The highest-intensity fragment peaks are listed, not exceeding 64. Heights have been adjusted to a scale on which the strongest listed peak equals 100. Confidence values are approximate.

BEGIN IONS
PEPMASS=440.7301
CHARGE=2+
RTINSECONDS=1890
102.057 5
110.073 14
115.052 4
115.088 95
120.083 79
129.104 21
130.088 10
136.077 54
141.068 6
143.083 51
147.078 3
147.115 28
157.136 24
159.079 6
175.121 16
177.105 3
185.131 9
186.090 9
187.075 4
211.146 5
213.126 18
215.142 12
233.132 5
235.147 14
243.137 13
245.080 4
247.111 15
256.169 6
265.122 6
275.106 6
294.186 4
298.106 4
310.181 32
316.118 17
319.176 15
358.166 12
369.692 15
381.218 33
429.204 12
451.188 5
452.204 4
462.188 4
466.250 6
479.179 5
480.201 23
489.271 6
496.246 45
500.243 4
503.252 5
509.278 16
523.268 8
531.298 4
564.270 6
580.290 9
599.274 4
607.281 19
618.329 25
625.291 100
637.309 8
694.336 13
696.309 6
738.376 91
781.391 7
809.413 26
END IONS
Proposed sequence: AAIEDAYK
Conf.: confident
Modifications: none
Monoisotopic mass: 879.4338 Da
Cleavages seen: 7 of 7
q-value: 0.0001
Residues whose order the peaks leave open: none
Peak assignments: {"102.057": "immonium E", "115.088": "a2", "129.104": "y1-H2O", "130.088": "y1-NH3", "136.077": "immonium Y", "143.083": "b2", "147.115": "y1", "157.136": "internal AI-CO", "159.079": "internal DA-CO", "185.131": "internal AI", "187.075": "internal DA", "215.142": "internal IE-CO", "243.137": "internal IE", "245.080": "internal ED", "256.169": "b3", "298.106": "internal EDA-H2O", "310.181": "y2", "316.118": "internal EDA", "358.166": "internal IED", "369.692": "y6++", "381.218": "y3", "429.204": "internal AIED", "496.246": "y4", "500.243": "b5", "607.281": "y5-H2O", "625.291": "y5", "738.376": "y6", "809.413": "y7"}

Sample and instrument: Sample conditions: material: bacterial cells; medium: meat simulation medium; time: exponential growth phase. Digestion of the proteins employed trypsin. How were the spectra acquired? On Q Exactive HF-X, using HCD.